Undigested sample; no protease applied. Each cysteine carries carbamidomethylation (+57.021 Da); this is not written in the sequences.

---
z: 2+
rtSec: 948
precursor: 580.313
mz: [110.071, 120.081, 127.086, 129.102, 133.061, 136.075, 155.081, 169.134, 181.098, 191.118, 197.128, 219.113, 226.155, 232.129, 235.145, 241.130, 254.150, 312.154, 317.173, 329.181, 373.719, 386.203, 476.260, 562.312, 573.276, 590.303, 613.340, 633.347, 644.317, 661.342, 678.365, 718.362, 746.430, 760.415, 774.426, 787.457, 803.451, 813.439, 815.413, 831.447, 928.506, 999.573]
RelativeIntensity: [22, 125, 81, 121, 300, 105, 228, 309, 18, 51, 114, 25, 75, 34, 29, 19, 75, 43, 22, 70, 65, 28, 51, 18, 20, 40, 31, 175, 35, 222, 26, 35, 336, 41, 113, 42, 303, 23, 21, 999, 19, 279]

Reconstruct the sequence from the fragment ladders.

Given a precursor m/z of 580.313 and a charge of 2+, the neutral mass equals 1158.611 Da.

We read the y series from the C-terminus, starting from water plus a proton (19.018):
y1 133.061: +114.043 = N
y2 232.129: +99.068 = V
y3 329.181: +97.052 = P
y4 386.203: +57.022 = G
Last y ion to MH+: 773.42 = a gap (residues unknown)

b series, read from the N-terminus, beginning at a proton (1.007):
b2 219.113: +218.106 = a mass that would fit A + F
b4 476.260: +257.147 = a mass that would fit E + K, or R + T
b? 590.303: +114.043 = a mass that would fit N, or G + G
b? 661.342: +71.039 = A
b? 774.426: +113.084 = L/I
b? 831.447: +57.021 = G
b? 928.506: +97.059 = P
From the last b ion up to MH+ less water: 213.10 = a mass that would fit N + V

Sequence with mass gaps: {218.106}{257.147}{114.043}ALGPVN. Mass does not tell L from I, so L stands for either.

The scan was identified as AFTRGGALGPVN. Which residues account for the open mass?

AF weighs 218.106, for the gap of 218.106.
TR weighs 257.149, for the gap of 257.147.
GG weighs 114.043, for the gap of 114.043.
Whole peptide: calculated 1158.615 Da, measured 1158.611.

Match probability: 0.99
Marked peaks: 133.061 [y_1+], 232.129 [y_2+], 329.181 [y_3+], 386.203 [y_4+], 219.113 [b_2+], 476.260 [b_4+], 590.303 [b_6+], 661.342 [b_7+], 774.426 [b_8+], 831.447 [b_9+], 928.506 [b_10+], 312.154 [y_3-NH3+], 573.276 [b_6-NH3+], 644.317 [b_7-NH3+], 813.439 [b_9-H2O+], 191.118 [a_2+], 562.312 [a_6+], 633.347 [a_7+], 746.430 [a_8+], 803.451 [a_9+], 127.086 [int GP-CO], 155.081 [int GP], 169.134 [int PV-CO], 197.128 [int PV], 254.150 [int GPV], 120.081 [imm. F]